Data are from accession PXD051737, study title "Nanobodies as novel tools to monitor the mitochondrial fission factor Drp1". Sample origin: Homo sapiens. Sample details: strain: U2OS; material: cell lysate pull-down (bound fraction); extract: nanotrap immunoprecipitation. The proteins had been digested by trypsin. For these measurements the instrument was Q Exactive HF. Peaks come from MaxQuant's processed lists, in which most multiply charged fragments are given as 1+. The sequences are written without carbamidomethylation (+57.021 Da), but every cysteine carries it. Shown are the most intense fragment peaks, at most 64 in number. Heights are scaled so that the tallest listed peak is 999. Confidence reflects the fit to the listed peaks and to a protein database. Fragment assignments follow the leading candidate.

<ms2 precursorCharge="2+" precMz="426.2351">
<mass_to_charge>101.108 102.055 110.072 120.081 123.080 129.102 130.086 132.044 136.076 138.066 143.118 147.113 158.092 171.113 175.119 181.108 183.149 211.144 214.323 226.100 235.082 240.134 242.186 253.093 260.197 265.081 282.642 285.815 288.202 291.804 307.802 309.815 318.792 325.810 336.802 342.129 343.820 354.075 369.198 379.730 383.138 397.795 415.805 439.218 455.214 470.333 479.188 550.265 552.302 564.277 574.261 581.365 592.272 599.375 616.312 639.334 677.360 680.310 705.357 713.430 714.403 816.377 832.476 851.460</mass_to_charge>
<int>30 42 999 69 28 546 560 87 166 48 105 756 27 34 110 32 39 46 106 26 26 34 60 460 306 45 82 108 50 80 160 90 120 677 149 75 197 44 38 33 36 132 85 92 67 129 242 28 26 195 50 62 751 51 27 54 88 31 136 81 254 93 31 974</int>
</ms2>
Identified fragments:
- 147.11: y(1) +K
- 260.20: y(2) +L
- 470.33: y(4) +PI
- 599.38: y(5) +E
- 714.40: y(6) +D
- 253.09: b(2) +HD
- 479.19: b(4) +EP
- 592.27: b(5) +I
- 705.36: b(6) +L
- 129.10: y(1)-H2O
- 130.09: y(1)-NH3
- 242.19: y(2)-H2O
- 581.37: y(5)-H2O
- 235.08: b(2)-H2O
- 574.26: b(5)-H2O
- 564.28: a(5)
- 677.36: a(6)
- 851.46: parent
- 183.15: PI-CO internal
- 211.14: PI internal
- 342.13: DEP internal
- 455.21: DEPI internal
- 101.11: Imm-K
- 102.06: Imm-E
- 110.07: Imm-H
Likeliest peptide: HDEPILK [99%]
PTMs: none
Bonds covered: 6 of 6
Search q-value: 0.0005
Source protein: Nucleosome assembly protein 1-like 1 (NAP1L1, P55209)
Location: 188-194
Neutral mass: 850.456 Da
Termini: one end was not made by the enzyme
Order not fixed by the main ion series: none